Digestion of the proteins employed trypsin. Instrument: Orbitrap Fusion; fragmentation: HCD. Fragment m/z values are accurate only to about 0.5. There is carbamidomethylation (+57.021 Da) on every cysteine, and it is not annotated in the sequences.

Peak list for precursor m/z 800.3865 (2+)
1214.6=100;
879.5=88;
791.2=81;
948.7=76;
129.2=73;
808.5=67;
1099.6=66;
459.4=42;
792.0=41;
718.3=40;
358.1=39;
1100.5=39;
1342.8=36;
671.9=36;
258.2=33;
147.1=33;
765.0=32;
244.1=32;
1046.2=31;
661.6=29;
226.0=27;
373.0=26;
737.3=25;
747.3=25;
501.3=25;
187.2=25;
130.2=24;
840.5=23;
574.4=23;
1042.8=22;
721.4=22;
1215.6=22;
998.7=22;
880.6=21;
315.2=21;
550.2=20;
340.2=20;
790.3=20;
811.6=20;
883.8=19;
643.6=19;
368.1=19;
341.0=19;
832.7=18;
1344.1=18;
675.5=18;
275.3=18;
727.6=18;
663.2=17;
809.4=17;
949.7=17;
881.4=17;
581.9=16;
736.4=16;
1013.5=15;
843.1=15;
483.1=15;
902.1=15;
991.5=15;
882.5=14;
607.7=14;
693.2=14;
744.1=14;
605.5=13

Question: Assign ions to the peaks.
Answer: {"147.1": "y1+ +K", "275.3": "y2+ +K", "459.4": "y4+ +AL", "574.4": "y5+ +D", "808.5": "y7+ +FS", "879.5": "y8+ +A", "1099.6": "y10+ +GY", "1214.6": "y11+ +D", "643.6": "y12++ +A", "1342.8": "y13+ +G", "671.9": "y13++", "736.4": "y14++ +E", "765.0": "y15++ +G", "258.2": "b3+ +AGE", "315.2": "b4+ +G", "501.3": "b6+ +AD", "721.4": "b8+ +GY", "129.2": "b2+ or y1-H2O+", "727.6": "b15++ or y14-H2O++", "791.2": "precursor-H2O++", "809.4": "y7+ 13C", "880.6": "y8+ 13C", "1100.5": "y10+ 13C", "1215.6": "y11+ 13C"}

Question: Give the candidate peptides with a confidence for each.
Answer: AGEGADGYAFSDALKK (confidence 0.99)